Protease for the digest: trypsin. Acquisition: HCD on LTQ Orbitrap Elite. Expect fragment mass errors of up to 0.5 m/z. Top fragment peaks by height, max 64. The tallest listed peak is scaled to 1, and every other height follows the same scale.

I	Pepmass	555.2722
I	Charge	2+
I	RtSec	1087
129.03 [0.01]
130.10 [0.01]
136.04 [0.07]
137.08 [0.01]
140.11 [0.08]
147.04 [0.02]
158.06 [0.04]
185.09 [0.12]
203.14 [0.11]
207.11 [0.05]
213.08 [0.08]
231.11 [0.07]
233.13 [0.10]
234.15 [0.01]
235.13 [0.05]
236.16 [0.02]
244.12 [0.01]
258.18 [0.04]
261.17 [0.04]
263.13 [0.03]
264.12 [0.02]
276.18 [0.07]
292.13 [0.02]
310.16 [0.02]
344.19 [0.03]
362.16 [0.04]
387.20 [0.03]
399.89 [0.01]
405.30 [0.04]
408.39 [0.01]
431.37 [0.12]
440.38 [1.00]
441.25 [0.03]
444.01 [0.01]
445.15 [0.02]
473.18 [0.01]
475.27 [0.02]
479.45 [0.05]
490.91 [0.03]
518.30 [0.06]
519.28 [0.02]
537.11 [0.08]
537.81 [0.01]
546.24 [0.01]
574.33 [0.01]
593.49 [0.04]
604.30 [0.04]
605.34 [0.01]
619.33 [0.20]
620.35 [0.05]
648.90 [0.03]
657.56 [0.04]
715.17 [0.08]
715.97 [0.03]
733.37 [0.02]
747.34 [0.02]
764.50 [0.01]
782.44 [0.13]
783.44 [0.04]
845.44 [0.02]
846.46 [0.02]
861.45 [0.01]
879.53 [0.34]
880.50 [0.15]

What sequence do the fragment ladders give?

Precursor neutral mass is 1108.530 Da (m/z 555.2722, charge state 2+).

Take water plus a proton (19.018) as the start and read the y series from the C-terminus:
y1 147.04: +128.02 = K/Q
y2 276.18: +129.14 = E
y3 405.30: +129.12 = E
y4 518.30: +113.00 = L/I
y5 619.33: +101.03 = T
y6 782.44: +163.11 = Y
y7 879.53: +97.09 = P
Taking the last y ion from MH+ leaves 230.01 = a gap (could be D + D, or E + T, or M + V, in either order)

Combined: [230.01]PYTLEE(K/Q). These steps give only the mass of each gap. L is written for L/I.

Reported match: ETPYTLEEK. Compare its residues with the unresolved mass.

ET weighs 230.090, for the gap of 230.01.
Peptide mass: 1108.529 Da (calculated).

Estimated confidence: 0.99
Assignments:
- y1, 147.04
- y2, 276.18
- y3, 405.30
- y4, 518.30
- y5, 619.33
- y6, 782.44
- y7, 879.53
- y7²⁺, 440.38
- y8²⁺, 490.91
- b2, 231.11
- y2-H2O, 258.18
- y3-H2O, 387.20
- y7-H2O²⁺, 431.37
- b2-H2O, 213.08
- a2, 203.14
- imm. Y, 136.04
- y4 iso1, 519.28
- y5 iso1, 620.35
- y6 iso1, 783.44
- y7 iso1, 880.50